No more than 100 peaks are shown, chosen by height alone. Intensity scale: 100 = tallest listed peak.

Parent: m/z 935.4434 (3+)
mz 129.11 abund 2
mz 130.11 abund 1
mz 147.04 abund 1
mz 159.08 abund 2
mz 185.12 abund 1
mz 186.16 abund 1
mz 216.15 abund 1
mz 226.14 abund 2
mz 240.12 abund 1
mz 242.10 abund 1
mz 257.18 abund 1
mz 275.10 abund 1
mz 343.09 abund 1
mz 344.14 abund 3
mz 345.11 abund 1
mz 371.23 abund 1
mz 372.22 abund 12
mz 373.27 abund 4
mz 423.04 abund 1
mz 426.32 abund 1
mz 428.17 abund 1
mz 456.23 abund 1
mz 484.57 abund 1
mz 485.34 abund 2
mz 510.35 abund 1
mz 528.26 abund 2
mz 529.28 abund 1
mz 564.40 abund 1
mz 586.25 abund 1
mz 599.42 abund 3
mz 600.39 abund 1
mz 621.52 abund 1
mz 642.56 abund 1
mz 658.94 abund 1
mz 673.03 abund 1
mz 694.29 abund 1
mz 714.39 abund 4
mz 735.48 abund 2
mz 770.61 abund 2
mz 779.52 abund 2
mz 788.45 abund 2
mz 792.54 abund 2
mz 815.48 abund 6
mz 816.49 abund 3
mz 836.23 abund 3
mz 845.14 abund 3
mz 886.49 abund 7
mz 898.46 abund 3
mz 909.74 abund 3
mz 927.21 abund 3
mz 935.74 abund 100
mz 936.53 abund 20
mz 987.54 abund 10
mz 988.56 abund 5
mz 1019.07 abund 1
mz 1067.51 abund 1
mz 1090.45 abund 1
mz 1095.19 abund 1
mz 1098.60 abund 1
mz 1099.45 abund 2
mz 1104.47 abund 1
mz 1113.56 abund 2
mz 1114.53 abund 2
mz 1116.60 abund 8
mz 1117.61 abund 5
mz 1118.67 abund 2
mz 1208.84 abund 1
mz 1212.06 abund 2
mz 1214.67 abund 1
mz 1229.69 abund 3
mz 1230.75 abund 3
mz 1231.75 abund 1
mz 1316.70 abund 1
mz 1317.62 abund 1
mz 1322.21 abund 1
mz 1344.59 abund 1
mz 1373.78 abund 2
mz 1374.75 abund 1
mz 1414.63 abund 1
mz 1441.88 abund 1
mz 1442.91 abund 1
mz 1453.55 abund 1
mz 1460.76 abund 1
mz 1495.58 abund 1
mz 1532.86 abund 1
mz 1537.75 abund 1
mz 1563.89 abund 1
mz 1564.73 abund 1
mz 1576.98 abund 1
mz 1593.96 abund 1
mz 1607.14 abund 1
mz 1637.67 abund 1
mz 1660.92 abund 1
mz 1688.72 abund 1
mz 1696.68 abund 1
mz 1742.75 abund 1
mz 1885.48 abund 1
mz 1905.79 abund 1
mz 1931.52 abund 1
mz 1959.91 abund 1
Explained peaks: 129.11: y1-H2O, 147.04: y1, 159.08: immonium W, 186.16: b2, 226.14: b3-NH3, 257.18: y2-H2O, 275.10: y2, 344.14: b4, 372.22: y3, 373.27: y3 isotope, 485.34: y4, 510.35: b6-H2O, 528.26: b6, 529.28: b6 isotope, 599.42: y5, 600.39: y5 isotope, 621.52: b12++, 658.94: y12++, 673.03: b13++, 694.29: b8-H2O, 714.39: y6, 779.52: b16-H2O++, 788.45: b16++, 815.48: y7, 816.49: y7 isotope, 845.14: b17++, 886.49: y8, 898.46: b9, 909.74: b18++, 987.54: y9, 988.56: y9 isotope, 1090.45: y20++, 1098.60: y10-H2O, 1099.45: y10-NH3, 1113.56: b11, 1114.53: b11 isotope, 1116.60: y10, 1117.61: y10 isotope, 1229.69: y11, 1230.75: y11 isotope, 1316.70: y12, 1317.62: y12 isotope, 1344.59: b13, 1373.78: y13, 1374.75: y13 isotope, 1414.63: b14-NH3, 1460.76: y14, 1688.72: b17
Peptide matches:
1) GKGTPSPSWSQQCSGSLETATDNLPQK: 99%
PTMs: none
Calculated monoisotopic mass: 2803.3083 Da
Precursor error: +0.0 ppm
Matched intensity: 44%
Bonds covered: 21 of 26
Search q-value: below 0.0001
Organism: Mus musculus
Precursor neutral mass: 2803.308 Da

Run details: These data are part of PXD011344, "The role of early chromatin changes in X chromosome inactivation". Species: Mus musculus. Experimental condition: strain: TX1072 female embryonic stem cell line or derived clone; material: embryonic stem cell nuclear extract; extract: anti-FLAG immunoprecipitation, on-bead digest. The sample was digested using trypsin. Recorded with HCD fragmentation (instrument: Orbitrap Fusion). Fragment masses are of low resolution, good to about 0.5 m/z.